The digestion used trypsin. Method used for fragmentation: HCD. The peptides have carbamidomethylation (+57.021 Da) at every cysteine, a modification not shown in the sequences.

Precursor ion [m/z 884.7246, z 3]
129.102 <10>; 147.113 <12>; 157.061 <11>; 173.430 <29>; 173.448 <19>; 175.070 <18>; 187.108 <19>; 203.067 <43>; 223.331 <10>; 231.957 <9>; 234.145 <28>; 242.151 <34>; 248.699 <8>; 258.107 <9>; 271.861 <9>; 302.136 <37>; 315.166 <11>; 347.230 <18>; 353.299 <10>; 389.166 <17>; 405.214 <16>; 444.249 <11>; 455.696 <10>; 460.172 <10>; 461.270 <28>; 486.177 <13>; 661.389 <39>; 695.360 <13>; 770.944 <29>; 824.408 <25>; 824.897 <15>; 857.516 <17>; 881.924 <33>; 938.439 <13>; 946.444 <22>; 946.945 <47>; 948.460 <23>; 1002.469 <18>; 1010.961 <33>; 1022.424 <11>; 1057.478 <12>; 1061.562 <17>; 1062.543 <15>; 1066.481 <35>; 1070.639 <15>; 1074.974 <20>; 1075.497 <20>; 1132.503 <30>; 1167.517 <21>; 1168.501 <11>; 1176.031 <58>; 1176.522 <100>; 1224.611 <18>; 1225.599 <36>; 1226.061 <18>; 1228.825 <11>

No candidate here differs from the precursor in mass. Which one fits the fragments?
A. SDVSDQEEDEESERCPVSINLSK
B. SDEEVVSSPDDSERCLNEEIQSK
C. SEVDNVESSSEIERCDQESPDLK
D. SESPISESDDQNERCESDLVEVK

Choice A, SDVSDQEEDEESERCPVSINLSK. b and y ions with a match: 17 for A, 3 for B, 1 for C and 1 for D.

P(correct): 99%
Labelled peaks: y1 = 147.113, y2 = 234.145, y3 = 347.230, y4 = 461.270, y6 = 661.389, y8 = 857.516, y12(2+) = 695.360, y14(2+) = 824.408, y15(2+) = 881.924, y16(2+) = 946.444, y17(2+) = 1010.961, y18(2+) = 1074.974, y19(2+) = 1132.503, y20(2+) = 1176.031, b2 = 203.067, b3 = 302.136, b4 = 389.166, y1-H2O = 129.102, y4-NH3 = 444.249, y18-NH3(2+) = 1066.481, y20-NH3(2+) = 1167.517, b5-H2O = 486.177, a2 = 175.070, internal VS = 187.108, internal QE = 258.107, internal SIN = 315.166, internal SDQE = 460.172, y16(2+) iso1 = 946.945, y20(2+) iso1 = 1176.522